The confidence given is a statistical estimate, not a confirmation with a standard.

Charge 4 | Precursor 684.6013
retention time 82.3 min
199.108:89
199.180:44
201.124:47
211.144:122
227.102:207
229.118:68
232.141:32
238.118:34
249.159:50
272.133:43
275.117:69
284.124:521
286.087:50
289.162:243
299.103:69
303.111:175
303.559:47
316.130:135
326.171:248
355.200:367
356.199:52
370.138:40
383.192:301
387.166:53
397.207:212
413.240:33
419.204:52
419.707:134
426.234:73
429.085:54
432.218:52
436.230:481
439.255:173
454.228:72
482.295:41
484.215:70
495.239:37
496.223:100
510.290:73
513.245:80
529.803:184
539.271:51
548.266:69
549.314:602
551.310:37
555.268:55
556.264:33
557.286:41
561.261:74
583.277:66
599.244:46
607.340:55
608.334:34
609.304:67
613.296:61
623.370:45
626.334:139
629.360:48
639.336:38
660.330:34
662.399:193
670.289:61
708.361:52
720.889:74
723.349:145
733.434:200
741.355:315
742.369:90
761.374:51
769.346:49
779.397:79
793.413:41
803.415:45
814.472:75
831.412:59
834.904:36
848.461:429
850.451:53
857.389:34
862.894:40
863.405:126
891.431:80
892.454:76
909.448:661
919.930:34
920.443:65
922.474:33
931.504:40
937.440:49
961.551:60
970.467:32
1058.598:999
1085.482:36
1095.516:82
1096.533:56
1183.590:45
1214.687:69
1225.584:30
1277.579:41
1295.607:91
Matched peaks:
232.14 → y2 +GR
289.16 → y3 +G
436.23 → y4 +F
549.31 → y5 +I
662.40 → y6 +I
733.43 → y7 +A
848.46 → y8 +D
961.55 → y9 +I
1058.60 → y10 +P
529.80 → y10^2
1214.69 → y12 +GV
720.89 → y14^2 +PE
303.11 → b2 +QC[Propionamide]
513.25 → b4 +PI
626.33 → b5 +I
741.36 → b6 +D
909.45 → b8 +PA
1095.52 → b9 +W
1295.61 → b11 +EA
272.13 → y3-NH3
419.20 → y4-NH3
286.09 → b2-NH3
495.24 → b4-H2O
496.22 → b4-NH3
609.30 → b5-NH3
723.35 → b6-H2O
891.43 → b8-H2O
275.12 → a2
199.11 → int PE-CO
201.12 → int ID-CO
211.14 → int PI
227.10 → int PE
229.12 → int ID
284.12 → int DPA
316.13 → int WE
326.17 → int IDP
383.19 → int PEGV
387.17 → int AWE
397.21 → int IDPA
413.24 → int IDAI
439.26 → int PIID
484.22 → int PAWE
510.29 → int PIDAI
607.34 → int PIIDPA
Possible sequences:
  QC[Propionamide]PIIDPAWEAPEGVPIDAIIFGGR [near certain]
Elemental formula: C125H191N31O36S
Precursor mass error: -1.0 ppm
Share of listed intensity explained: 71%
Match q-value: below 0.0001
Organism: Bos taurus

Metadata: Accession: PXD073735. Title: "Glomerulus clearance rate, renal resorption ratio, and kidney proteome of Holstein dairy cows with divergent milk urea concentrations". Species sampled: Bos taurus. Conditions of this sample: strain: German Holstein; material: kidney cortex and medulla; medium: total mixed ration, 15% crude protein. Cleaved with trypsin. Data acquired on Q Exactive HF.